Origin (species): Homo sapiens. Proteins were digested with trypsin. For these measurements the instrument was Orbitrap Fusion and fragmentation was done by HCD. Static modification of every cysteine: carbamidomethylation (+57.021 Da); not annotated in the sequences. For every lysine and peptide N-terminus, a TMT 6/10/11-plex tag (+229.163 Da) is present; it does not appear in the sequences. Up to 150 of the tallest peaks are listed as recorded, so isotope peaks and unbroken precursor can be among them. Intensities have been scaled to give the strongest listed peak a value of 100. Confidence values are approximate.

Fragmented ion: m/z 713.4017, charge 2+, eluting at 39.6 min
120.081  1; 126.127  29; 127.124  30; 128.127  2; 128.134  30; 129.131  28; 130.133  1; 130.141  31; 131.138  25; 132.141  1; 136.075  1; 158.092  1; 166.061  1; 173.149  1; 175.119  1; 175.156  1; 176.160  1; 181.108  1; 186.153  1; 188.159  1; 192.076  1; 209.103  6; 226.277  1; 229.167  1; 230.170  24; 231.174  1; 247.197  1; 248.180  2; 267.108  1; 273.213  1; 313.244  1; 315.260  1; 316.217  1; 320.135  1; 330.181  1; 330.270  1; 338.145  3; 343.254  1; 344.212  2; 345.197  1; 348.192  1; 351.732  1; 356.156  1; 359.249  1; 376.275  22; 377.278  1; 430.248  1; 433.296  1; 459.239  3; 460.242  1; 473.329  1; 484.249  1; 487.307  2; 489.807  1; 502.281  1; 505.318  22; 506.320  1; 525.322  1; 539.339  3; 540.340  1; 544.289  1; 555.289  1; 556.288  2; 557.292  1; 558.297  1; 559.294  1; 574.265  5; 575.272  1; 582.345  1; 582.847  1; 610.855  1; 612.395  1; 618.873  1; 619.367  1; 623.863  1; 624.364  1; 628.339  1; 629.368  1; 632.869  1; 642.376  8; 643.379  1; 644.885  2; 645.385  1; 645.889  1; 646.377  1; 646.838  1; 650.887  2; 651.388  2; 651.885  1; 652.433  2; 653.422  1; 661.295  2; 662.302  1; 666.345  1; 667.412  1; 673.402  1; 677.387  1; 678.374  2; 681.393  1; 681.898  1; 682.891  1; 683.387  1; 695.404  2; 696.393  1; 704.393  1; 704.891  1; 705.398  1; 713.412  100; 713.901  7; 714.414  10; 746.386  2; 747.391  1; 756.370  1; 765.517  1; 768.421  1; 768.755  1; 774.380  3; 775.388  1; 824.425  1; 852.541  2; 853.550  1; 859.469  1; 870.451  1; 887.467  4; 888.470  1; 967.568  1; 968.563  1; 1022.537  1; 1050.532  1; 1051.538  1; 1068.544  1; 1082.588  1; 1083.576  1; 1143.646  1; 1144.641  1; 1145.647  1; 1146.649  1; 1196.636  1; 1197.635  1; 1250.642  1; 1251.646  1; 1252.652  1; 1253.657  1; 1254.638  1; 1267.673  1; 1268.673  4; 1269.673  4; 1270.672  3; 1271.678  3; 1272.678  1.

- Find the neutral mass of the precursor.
  1424.789 Da, from (m/z − 1.00728) × 2.

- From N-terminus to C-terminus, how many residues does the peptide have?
  The peptide is 8 residues long.

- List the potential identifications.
  NDDSLLYK
Conf.: firm, 99%

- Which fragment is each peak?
  376.275 = y1, 539.339 = y2, 652.433 = y3, 765.517 = y4, 852.541 = y5, 967.568 = y6, 1082.588 = y7, 344.212 = b1, 459.239 = b2, 574.265 = b3, 661.295 = b4, 774.380 = b5, 887.467 = b6, 1050.532 = b7, 359.249 = y1-NH3, 756.370 = b5-H2O, 870.451 = b6-NH3, 316.217 = a1, 746.386 = a5, 859.469 = a6, 1022.537 = a7, 704.393 = precursor-H2O^2+, 704.891 = precursor-NH3^2+, 136.075 = immonium Y, 230.170 = tag ion, 126.127 = tag reporter, 127.124 = tag reporter, 128.127 = tag reporter, 128.134 = tag reporter, 129.131 = tag reporter, 130.133 = tag reporter, 130.141 = tag reporter, 131.138 = tag reporter, 132.141 = tag reporter 13C, 231.174 = tag ion 13C, 377.278 = y1 13C, 460.242 = b2 13C, 540.340 = y2 13C, 575.272 = b3 13C, 662.302 = b4 13C, 705.398 = precursor-NH3^2+ 13C, 747.391 = a5 13C, 775.388 = b5 13C, 853.550 = y5 13C, 888.470 = b6 13C, 968.563 = y6 13C, 1051.538 = b7 13C

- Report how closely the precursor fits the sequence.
  Compared with the calculated m/z (713.4031), the error amounts to -2.0 ppm.

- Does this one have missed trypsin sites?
  None present.

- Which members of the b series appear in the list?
  b1, b2, b3, b4, b5, b6 and b7.